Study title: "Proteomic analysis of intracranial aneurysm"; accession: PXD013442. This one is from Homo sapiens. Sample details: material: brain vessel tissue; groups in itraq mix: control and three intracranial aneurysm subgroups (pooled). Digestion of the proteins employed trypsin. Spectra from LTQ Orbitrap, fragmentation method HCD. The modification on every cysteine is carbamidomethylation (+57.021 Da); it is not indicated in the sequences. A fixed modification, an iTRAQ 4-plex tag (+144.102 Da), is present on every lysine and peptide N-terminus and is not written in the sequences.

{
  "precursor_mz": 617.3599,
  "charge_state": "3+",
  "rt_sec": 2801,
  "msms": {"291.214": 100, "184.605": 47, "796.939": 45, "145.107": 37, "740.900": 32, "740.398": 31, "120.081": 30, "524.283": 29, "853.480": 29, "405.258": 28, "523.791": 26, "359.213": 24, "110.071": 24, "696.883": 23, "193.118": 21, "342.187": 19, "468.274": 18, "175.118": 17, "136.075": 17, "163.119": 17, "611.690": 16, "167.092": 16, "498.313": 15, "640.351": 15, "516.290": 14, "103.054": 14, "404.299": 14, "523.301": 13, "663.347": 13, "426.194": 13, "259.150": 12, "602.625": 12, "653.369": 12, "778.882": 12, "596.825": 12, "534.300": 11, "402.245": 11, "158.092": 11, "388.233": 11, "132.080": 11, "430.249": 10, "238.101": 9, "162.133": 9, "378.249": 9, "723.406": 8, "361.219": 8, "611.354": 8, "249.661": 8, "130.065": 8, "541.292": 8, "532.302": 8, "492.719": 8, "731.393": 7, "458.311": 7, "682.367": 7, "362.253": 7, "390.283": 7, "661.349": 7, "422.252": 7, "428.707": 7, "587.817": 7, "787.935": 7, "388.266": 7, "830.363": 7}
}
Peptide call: IISSIEQKEENK
Reliability: 99%
Other possibilities: -
Molecular formula: C72[13C]9H140N19[15N]3O26
Error: +3.1 ppm
Matched intensity: 44%
Organism: Homo sapiens
Measured neutral mass: 1849.058 Da
Residues the ladder does not order: none
Peak annotations:
* 291.214 = y1
* 405.258 = y2
* 534.300 = y3
* 663.347 = y4
* 468.274 = y5 2+
* 532.302 = y6 2+
* 596.825 = y7 2+
* 653.369 = y8 2+
* 696.883 = y9 2+
* 740.398 = y10 2+
* 796.939 = y11 2+
* 458.311 = b3
* 723.406 = b10 2+
* 388.233 = y2-NH3
* 516.290 = y3-H2O
* 523.301 = y6-H2O 2+
* 523.791 = y6-NH3 2+
* 587.817 = y7-H2O 2+
* 731.393 = y10-H2O 2+
* 787.935 = y11-H2O 2+
* 611.354 = p-H2O 3+
* 611.690 = p-NH3 3+
* 402.245 = internal KE
* 740.900 = y10 2+ isotope